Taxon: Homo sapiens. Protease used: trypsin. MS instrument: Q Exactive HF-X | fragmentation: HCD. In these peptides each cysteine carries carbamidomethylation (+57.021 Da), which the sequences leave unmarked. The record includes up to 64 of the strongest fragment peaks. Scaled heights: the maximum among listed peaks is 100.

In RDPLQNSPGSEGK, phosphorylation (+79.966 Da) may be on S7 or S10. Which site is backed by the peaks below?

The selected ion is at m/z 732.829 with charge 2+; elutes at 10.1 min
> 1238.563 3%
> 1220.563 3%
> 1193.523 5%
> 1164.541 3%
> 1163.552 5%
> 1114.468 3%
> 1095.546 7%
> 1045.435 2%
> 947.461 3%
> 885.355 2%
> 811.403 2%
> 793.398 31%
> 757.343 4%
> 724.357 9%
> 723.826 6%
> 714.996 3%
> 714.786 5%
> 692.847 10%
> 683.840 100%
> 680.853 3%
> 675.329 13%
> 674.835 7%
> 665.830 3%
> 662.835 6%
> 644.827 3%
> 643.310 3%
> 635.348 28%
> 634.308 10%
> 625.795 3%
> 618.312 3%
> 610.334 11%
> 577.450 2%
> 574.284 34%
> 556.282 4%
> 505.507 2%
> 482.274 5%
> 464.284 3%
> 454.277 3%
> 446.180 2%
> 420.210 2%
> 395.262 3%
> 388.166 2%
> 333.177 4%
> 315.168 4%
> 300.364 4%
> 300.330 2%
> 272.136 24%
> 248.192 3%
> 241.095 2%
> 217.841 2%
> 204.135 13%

The site is S7: RDPLQNS[Phospho]PGSEGK. The site that agrees with y4 at 420.210 and y6 at 574.284 is S7 and not S10.

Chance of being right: 99%
Annotation: y2 (204.14); y3 (333.18); y4 (420.21); y6 (574.28); y11 (1193.52); b2 (272.14); b4 (482.27); b5 (610.33); y3-H2O (315.17); y7-H3PO4 (643.31); y8-H3PO4 (757.34); y11-H3PO4 (1095.55); b7-H3PO4 (793.40); b10-H2O (1114.47); b11-H3PO4 (1163.55); b12-H3PO4 (1220.56); a4 (454.28); prec-H3PO4++ (683.84); prec-H2O++ (723.83)